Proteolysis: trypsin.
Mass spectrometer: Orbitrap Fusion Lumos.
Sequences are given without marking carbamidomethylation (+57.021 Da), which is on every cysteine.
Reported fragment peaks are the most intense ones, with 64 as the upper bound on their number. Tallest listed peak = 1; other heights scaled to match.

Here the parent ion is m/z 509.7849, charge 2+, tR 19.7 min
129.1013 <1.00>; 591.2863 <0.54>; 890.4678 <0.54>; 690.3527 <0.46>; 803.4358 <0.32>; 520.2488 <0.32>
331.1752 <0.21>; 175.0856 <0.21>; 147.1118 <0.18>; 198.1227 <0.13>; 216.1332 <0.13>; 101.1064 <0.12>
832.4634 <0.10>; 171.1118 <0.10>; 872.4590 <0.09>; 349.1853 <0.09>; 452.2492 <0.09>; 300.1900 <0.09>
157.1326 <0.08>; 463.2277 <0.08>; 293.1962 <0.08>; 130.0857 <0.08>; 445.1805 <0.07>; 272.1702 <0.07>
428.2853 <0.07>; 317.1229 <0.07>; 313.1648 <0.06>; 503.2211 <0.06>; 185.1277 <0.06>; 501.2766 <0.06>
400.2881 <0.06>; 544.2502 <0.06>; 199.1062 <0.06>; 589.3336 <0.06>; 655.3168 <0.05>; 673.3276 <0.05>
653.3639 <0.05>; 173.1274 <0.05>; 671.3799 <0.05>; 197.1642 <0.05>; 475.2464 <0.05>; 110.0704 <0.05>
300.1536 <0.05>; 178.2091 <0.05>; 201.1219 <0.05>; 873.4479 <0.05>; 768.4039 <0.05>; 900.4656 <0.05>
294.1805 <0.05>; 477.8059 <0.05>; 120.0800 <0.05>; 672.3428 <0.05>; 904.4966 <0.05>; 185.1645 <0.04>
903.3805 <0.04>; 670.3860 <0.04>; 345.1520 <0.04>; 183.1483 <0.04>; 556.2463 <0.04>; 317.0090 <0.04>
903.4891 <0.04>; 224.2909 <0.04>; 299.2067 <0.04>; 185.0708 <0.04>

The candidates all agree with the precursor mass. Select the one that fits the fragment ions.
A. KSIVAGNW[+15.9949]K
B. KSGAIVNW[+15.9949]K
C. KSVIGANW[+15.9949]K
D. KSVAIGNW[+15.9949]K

Best fit: A
Match counts for b and y ions: 12 for A, 8 for B, 10 for C and 9 for D.

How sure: highly likely, 90%
Fragment ions:
mz,ion
147.1118,y1
349.1853,y2
463.2277,y3
520.2488,y4
591.2863,y5
690.3527,y6
803.4358,y7
890.4678,y8
216.1332,b2
428.2853,b4
670.3860,b7
872.4590,b8
129.1013,y1-H2O
130.0857,y1-NH3
331.1752,y2-H2O
503.2211,y4-NH3
673.3276,y6-NH3
873.4479,y8-NH3
198.1227,b2-H2O
199.1062,b2-NH3
653.3639,b7-NH3
101.1064,a1
400.2881,a4
501.2766,precursor-NH3^2+
171.1118,int. VA
173.1274,int. SI-CO
201.1219,int. SI
300.1900,int. SIV
317.1229,int. NW[+15.9949]
445.1805,int. AGNW[+15.9949]